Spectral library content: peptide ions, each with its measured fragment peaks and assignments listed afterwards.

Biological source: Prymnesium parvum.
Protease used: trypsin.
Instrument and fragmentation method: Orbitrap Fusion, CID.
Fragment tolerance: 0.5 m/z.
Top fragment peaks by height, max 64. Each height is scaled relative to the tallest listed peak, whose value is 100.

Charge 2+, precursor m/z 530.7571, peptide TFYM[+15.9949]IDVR
221.1	73	a2
244.1	25	?
249.2	31	b2
274.2	49	y2
285.0	5	?
289.2	8	?
334.2	43	?
341.3	12	?
342.2	7	?
358.2	16	?
389.4	5	y3
402.9	6	?
405.2	28	?
406.2	5	?
406.6	26	?
415.3	71	?
416.5	13	?
420.3	8	?
421.4	9	?
433.2	50	?
434.3	7	?
443.3	6	?
480.2	6	?
485.5	5	?
487.2	6	?
502.4	10	y4
504.3	15	?
508.9	6	?
510.1	5	?
512.2	6	?
512.6	8	?
514.2	5	?
518.3	6	?
518.8	5	?
521.2	28	?
521.7	36	parent-H2O^2
524.4	23	?
559.3	9	b4
576.2	6	?
595.5	7	?
617.3	6	?
627.4	83	?
628.4	11	?
628.7	6	?
645.4	54	?
646.0	6	?
646.5	13	?
649.4	11	y5
672.4	9	b5
694.5	5	?
702.4	15	?
709.8	5	?
710.4	6	?
718.3	6	?
719.2	7	?
726.5	43	?
727.3	9	?
727.7	6	?
738.4	6	?
787.4	26	b6
812.4	100	y6
813.2	5	?
816.5	6	?
839.5	9	?
Estimated confidence: high, 99%

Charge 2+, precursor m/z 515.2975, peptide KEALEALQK
147.0	4	y1
157.1	4	?
175.1	7	?
185.0	5	?
199.1	5	?
213.1	7	?
222.2	6	?
239.2	4	?
240.2	13	b2-H2O
241.2	13	?
242.2	7	?
244.1	4	?
246.2	4	?
256.2	5	?
257.2	10	y2-H2O
258.2	19	b2
270.2	27	?
272.2	17	?
275.2	8	y2
301.1	4	a3
330.2	4	?
369.2	10	?
371.2	8	y3-NH3
388.2	12	y3
389.2	5	?
400.3	7	?
415.3	4	?
415.7	5	?
423.2	10	?
423.8	7	?
425.1	4	?
429.7	9	?
442.3	7	?
459.2	19	y4
460.3	5	y4 isotope
480.1	7	?
484.2	6	?
493.2	6	?
497.5	39	?
498.3	10	?
506.2	31	?
506.8	100	parent-H2O^2
507.3	35	?
509.6	6	?
571.3	12	b5
588.3	8	y5
589.3	4	y5 isotope
630.3	5	?
642.3	13	b6
643.2	4	b6 isotope
643.6	4	?
659.4	7	?
701.5	9	y6
702.4	6	?
755.5	8	?
772.5	41	y7
773.5	18	y7 isotope
775.4	4	?
845.5	9	?
846.5	5	?
883.5	14	b8
884.4	8	?
901.5	52	y8
902.5	40	?
Estimated confidence: high, 99%

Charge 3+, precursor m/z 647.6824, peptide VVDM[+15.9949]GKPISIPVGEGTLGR
199.1	2	b2
340.2	3	?
403.3	4	?
404.1	3	?
434.3	7	?
443.2	100	y9^2 or b4-H2O
443.9	6	?
446.2	4	y4
448.2	4	?
461.2	2	b4
463.3	7	?
472.4	3	b9^2
477.7	5	?
497.3	2	?
499.7	4	?
503.3	12	y5
505.8	5	?
510.2	2	?
514.8	8	?
519.8	14	b10-H2O^2
522.2	2	?
527.8	2	?
528.2	2	?
528.7	14	b10^2
547.2	2	?
568.3	3	?
577.3	5	b11^2
585.4	5	?
591.3	3	?
609.4	3	?
609.8	3	?
617.8	3	?
625.4	3	?
626.8	9	b12^2
629.4	7	b6-NH3
631.6	3	?
632.3	8	y6
636.3	2	?
637.6	3	?
638.3	18	?
638.9	5	?
689.4	31	y7
690.3	2	y7 isotope
703.3	4	?
719.8	6	?
740.9	2	y15^2
788.4	9	y8
828.5	4	?
855.5	3	b17^2
858.4	5	?
859.5	2	?
867.5	2	y9-H2O
872.0	12	y17^2
873.5	3	?
885.5	69	y9
886.6	2	y9 isotope
925.5	3	b9-H2O
943.6	11	b9
953.5	3	?
954.5	5	?
1038.5	2	?
1055.5	2	?
1056.6	60	b10
1057.6	2	b10 isotope
Estimated confidence: high, 99%

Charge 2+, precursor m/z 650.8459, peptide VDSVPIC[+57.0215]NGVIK
215.1	3	b2
260.2	1	y2
284.1	18	b3-H2O
285.1	2	?
294.2	1	?
302.2	7	b3
325.2	1	?
337.2	2	?
343.2	1	?
355.2	15	?
356.2	2	?
358.2	2	?
373.2	7	a4
382.6	1	?
383.2	29	b4-H2O
383.7	1	?
384.2	4	?
401.2	16	b4
402.2	3	?
436.2	2	?
437.2	3	?
450.7	11	y8^2
451.2	5	?
453.3	2	?
454.2	5	?
455.2	2	?
471.3	6	?
472.3	10	?
500.3	3	y9^2
517.3	2	?
530.4	2	?
543.8	1	?
572.6	1	?
601.9	1	?
611.4	1	b6
619.2	1	?
629.4	1	?
633.3	3	?
641.8	9	parent-H2O^2
642.4	9	?
690.4	3	y6
691.3	1	y6 isotope
691.8	1	?
716.5	3	?
717.5	1	?
784.4	4	?
785.4	2	?
803.6	1	?
823.0	1	?
872.5	1	?
883.5	1	?
900.6	100	y8
901.5	43	y8 isotope
973.6	1	?
1086.6	2	?
1154.6	1	b11
1155.6	2	?
Estimated confidence: high, 99%

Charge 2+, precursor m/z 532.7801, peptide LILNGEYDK
175.1	2	?
198.9	2	?
199.2	35	a2
200.2	3	?
201.2	2	?
217.2	1	?
221.1	9	?
227.2	40	b2
228.1	3	?
229.1	1	?
243.1	2	?
260.1	6	?
262.0	3	y2
288.1	1	?
295.1	4	?
340.3	7	b3
341.3	2	?
345.2	3	?
369.1	8	?
374.1	2	?
393.3	1	?
419.7	4	y7^2
420.2	2	?
425.3	2	y3
443.1	2	?
454.3	5	b4
476.7	2	?
494.2	1	?
506.3	2	?
506.8	2	?
510.1	2	?
515.3	5	?
515.9	3	?
523.8	7	parent-H2O^2
524.5	33	?
527.0	2	?
554.2	1	?
571.2	1	?
592.3	1	?
611.3	8	y5
612.0	2	?
612.5	2	?
686.5	1	?
691.3	3	?
692.5	1	?
698.8	4	?
699.3	3	?
720.4	2	?
725.4	18	y6
726.4	8	y6 isotope
778.4	6	?
786.4	2	?
805.5	12	?
806.5	5	?
820.4	2	y7-H2O
821.3	3	y7-NH3
838.4	100	y7
839.5	38	y7 isotope
847.6	1	?
862.6	1	?
890.5	3	a8
918.4	2	b8
919.5	1	b8 isotope
934.4	1	?
Estimated confidence: high, 99%